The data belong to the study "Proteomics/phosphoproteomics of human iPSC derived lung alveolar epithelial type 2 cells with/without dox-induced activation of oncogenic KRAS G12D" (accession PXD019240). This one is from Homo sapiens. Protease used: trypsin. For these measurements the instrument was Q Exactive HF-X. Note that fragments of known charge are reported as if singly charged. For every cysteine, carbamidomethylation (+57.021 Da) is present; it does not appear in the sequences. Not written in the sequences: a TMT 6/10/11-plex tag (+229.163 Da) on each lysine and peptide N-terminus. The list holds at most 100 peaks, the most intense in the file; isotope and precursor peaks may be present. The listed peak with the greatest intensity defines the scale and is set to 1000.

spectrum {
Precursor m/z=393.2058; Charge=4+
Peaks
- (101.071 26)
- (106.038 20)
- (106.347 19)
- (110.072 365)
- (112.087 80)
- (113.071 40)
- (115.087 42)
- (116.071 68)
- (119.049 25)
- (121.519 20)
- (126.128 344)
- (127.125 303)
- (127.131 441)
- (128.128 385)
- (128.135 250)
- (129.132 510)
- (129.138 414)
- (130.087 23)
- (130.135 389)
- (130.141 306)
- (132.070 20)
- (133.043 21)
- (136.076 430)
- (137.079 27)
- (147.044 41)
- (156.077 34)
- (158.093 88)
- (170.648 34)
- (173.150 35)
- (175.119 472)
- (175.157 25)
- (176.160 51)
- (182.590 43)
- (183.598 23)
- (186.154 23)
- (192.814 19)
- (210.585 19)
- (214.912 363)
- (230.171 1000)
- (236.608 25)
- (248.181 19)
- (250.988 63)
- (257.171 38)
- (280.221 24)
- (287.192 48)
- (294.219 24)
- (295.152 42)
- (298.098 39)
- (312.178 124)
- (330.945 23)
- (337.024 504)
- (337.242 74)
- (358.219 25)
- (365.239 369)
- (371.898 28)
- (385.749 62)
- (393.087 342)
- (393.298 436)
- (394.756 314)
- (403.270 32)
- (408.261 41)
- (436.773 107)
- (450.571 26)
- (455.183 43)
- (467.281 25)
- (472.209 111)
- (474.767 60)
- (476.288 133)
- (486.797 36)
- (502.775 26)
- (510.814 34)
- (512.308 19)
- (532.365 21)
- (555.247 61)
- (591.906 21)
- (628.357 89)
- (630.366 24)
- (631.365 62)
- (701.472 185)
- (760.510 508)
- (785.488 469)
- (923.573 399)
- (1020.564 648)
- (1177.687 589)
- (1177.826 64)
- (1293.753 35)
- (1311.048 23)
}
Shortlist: {"KGGSYM[Oxidation]CHR": "near certain, 99%"}
PTMs: oxidation on M6
Chemical formula: C60[13C]8H110N18[15N]2O18S2
Intensity explained: 50%
Cleavages seen: 6 of 8
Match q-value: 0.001
Taxon: Homo sapiens
Order not fixed by the main ion series: S4-Y5
Annotated peaks: immonium H at 110.07, immonium R-NH3 at 112.09, tag reporter at 126.13, tag reporter at 127.13, tag reporter at 127.13, tag reporter at 128.13, tag reporter at 128.14, tag reporter at 129.13, tag reporter at 129.14, tag reporter at 130.14, tag reporter at 130.14, immonium C(cam) at 133.04, immonium Y at 136.08, immonium Y M+1 at 137.08, y1-NH3 at 158.09, y1 at 175.12, cleaved tag at 230.17, y3++ at 236.61, b1++ at 294.22, y2-NH3 at 295.15, y2 at 312.18, b4-H2O++ at 385.75, y3-NH3 at 455.18, b5-H2O++ at 467.28, y3 at 472.21, b5++ at 476.29, y4-CH4SO at 555.25, b3 at 701.47